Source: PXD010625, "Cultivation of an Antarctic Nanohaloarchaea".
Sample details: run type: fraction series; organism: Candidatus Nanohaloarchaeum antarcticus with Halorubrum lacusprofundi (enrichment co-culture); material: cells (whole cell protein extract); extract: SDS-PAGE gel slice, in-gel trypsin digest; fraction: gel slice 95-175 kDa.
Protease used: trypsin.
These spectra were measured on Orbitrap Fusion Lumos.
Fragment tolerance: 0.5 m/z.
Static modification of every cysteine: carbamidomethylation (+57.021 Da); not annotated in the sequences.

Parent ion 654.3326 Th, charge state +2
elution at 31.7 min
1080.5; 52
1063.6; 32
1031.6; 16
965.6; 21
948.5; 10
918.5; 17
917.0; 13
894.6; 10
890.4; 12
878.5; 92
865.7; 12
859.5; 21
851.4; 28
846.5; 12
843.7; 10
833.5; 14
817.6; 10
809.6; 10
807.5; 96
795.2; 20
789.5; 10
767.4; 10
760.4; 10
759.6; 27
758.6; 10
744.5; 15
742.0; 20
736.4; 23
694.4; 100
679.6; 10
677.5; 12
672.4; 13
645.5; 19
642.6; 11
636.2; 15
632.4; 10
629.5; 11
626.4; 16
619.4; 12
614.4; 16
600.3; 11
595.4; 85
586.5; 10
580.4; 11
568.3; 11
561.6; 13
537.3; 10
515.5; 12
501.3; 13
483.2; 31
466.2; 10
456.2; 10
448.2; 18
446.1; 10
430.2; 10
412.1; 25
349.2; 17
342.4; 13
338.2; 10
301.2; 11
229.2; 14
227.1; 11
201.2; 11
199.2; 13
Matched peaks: [(349.2, "y(3) +SSR"), (448.2, "y(4) +V"), (595.4, "y(5) +F"), (694.4, "y(6) +V"), (807.5, "y(7) +L"), (878.5, "y(8) +A"), (1063.6, "y(10) +GQ"), (501.3, "b(5)"), (614.4, "b(6) +L"), (789.5, "y(7)-H2O"), (227.1, "b(2)-H2O"), (412.1, "b(4)-H2O"), (483.2, "b(5)-H2O"), (430.2, "b(4) or y(4)-H2O"), (645.5, "precursor-H2O^2")]
Interpretation: EDGQALVFVSSR, near certain, 99%
PTMs: none
Calculated monoisotopic mass: 1306.6517 Da
Share of listed intensity explained: 45%
Bond coverage: 7 of 11